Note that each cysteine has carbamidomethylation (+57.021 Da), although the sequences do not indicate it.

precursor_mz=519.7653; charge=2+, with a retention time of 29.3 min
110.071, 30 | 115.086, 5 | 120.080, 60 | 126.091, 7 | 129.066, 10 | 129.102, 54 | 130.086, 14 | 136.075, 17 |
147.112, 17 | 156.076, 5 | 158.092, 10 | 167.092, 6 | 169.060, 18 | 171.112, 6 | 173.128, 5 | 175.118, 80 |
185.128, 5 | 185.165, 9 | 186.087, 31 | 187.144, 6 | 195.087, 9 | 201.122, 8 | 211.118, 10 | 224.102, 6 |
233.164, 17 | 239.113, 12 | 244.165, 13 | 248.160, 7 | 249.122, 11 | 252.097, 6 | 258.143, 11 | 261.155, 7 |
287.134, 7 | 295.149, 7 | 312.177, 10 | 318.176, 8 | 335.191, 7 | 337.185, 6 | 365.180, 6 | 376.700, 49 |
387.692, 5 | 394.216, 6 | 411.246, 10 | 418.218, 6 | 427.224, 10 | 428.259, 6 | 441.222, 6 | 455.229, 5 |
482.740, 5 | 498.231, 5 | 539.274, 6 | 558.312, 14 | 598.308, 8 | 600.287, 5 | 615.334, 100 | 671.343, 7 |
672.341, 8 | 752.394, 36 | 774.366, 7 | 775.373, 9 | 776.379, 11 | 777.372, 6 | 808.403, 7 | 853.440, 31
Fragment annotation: y5 = 615.334 | y1 = 175.118 | immonium F = 120.080 | y6++ = 376.700 | y6 = 752.394 | b2 = 186.087 | y7 = 853.440 | immonium H = 110.071 | b2-NH3 = 169.060 | y4 = 558.312 | int(TH) = 239.113 | int(TH-CO) = 211.118 | y7++ = 427.224 | y2 = 312.177 | a2 = 158.092 | y3 = 411.246 | int(HG) = 195.087 | y5-NH3 = 598.308 | y2-NH3 = 295.149 | b3 = 287.134 | int(HG-CO) = 167.092 | y3-NH3 = 394.216 | y7-H2O++ = 418.218 | int(HGFV) = 441.222 | y8-NH3++ = 482.740
Peptide call: GQTHGFVHR
Probability: 99%
Runners-up: none
Modified residues: none
Precursor error: +0.5 ppm
Cleavages seen: 7 of 8
Taxon: Homo sapiens
Measured neutral mass: 1037.516 Da
Order taken from the database: G1-Q2

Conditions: Sample: Homo sapiens. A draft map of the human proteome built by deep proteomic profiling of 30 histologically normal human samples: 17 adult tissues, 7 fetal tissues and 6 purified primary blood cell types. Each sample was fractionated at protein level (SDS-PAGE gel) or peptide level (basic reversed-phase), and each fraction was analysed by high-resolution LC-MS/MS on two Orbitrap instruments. Conditions of this sample: clinical group: histologically normal; time: adult; material: testis; extract: SDS-PAGE gel protein fractionation; method: gel fractionation, LTQ Orbitrap Elite; fraction: 19. Fragmentation: HCD.